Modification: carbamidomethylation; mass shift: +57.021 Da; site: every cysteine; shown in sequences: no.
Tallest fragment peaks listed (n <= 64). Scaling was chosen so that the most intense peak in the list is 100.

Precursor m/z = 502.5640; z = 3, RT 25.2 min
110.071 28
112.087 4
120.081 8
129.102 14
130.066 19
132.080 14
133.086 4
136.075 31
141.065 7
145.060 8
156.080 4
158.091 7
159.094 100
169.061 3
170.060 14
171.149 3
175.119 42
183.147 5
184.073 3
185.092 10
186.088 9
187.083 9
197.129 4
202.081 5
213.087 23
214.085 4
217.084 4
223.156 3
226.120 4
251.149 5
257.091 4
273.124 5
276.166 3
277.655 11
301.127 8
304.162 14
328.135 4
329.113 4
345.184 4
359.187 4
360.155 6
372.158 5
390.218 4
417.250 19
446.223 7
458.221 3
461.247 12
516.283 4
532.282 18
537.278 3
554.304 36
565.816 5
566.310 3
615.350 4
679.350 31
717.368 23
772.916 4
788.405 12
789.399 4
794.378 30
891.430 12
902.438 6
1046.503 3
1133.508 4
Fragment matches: 175.12 (y1 +R) | 304.16 (y2 +E) | 417.25 (y3 +I) | 554.30 (y4 +H) | 277.66 (y4^2+) | 717.37 (y5 +Y) | 359.19 (y5^2+) | 788.41 (y6 +A) | 1046.50 (y9 +GSN) | 158.09 (y1-NH3) | 537.28 (y4-NH3) | 169.06 (b2-H2O) | 145.06 (int SG) | 184.07 (int SN-H2O) | 186.09 (int NA) | 202.08 (int SN) | 223.16 (int HI-CO) | 251.15 (int HI) | 301.13 (int YH) | 110.07 (imm. H) | 112.09 (imm. R-NH3) | 136.08 (imm. Y) | 159.09 (imm. W)
Suggested sequence: DAWSGSNAYHIER
Posterior probability: 99%
Molecular formula: C65H92N20O22
Monoisotopic mass: 1504.6695 Da
Precursor error: +0.4 ppm
Share of listed intensity explained: 54%
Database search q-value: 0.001
Measured neutral mass: 1504.670 Da
Order not shown by the fragments: D1-S4, G5-N7

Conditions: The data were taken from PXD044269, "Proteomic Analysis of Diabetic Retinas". Organism(s): Mus musculus. Conditions of this sample: strain: C57BL/6J; material: retina; extract: global proteome (no glycan enrichment). Digestion enzyme: trypsin. Instrument: LTQ Orbitrap Velos; fragmentation: HCD.